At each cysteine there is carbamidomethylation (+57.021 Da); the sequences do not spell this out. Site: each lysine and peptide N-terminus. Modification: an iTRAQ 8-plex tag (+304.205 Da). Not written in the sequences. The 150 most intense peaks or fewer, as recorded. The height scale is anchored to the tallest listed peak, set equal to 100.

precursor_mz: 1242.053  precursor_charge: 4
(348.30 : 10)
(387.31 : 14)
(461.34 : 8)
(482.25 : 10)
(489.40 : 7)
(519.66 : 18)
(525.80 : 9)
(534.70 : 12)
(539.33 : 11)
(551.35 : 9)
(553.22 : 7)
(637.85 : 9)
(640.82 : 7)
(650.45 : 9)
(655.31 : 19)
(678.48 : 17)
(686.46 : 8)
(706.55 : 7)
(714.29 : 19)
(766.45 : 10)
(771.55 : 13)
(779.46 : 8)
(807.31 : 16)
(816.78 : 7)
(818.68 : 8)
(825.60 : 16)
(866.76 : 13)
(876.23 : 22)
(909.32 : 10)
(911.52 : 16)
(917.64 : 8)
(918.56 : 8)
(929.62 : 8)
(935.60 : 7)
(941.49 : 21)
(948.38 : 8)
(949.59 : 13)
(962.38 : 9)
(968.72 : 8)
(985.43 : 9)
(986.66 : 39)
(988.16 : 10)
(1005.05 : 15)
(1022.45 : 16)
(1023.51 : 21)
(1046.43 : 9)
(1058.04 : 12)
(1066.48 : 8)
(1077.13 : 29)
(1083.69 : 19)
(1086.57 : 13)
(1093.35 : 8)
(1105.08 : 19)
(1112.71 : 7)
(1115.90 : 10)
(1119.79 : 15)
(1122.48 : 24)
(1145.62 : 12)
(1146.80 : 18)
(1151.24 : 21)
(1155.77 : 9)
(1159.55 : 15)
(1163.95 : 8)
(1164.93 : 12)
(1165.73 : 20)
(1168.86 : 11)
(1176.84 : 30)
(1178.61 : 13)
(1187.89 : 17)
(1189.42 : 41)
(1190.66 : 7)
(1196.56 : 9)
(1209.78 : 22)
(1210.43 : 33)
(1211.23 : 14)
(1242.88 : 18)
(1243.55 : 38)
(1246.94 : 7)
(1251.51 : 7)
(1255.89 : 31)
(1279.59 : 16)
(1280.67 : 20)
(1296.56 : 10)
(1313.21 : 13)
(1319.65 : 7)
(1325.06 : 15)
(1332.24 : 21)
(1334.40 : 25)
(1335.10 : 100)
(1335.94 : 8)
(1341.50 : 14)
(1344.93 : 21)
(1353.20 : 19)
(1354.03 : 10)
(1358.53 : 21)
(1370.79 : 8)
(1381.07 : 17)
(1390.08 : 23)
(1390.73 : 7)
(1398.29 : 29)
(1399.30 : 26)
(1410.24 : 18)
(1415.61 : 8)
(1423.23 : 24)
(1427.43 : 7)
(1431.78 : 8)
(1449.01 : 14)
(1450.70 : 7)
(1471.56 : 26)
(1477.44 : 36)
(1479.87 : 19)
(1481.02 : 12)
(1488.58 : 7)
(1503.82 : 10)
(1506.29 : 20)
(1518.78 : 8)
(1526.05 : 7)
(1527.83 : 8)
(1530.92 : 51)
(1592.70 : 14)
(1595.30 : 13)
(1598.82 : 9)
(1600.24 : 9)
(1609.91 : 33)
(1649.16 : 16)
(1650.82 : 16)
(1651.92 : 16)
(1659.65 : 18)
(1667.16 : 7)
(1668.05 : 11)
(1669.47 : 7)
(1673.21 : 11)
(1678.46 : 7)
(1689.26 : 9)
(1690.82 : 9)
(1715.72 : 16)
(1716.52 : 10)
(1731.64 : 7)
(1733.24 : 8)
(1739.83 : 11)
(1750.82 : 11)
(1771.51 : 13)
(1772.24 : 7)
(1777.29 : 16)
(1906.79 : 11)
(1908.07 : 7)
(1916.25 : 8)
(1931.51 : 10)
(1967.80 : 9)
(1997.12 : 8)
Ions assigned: none
Leading candidate: unassigned
Neutral mass: 4964.183 Da

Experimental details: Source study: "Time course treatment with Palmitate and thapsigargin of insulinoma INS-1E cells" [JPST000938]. Species of origin: Rattus rattus. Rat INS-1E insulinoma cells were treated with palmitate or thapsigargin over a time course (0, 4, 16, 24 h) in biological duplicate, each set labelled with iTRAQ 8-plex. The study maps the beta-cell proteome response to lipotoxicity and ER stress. Sample details: material: INS-1E insulinoma cells; strain: INS-1E. Enzymatic digestion was performed using trypsin. Measured on LTQ Orbitrap Velos (CID). Fragments were measured at unit resolution, so match them within 0.5 m/z.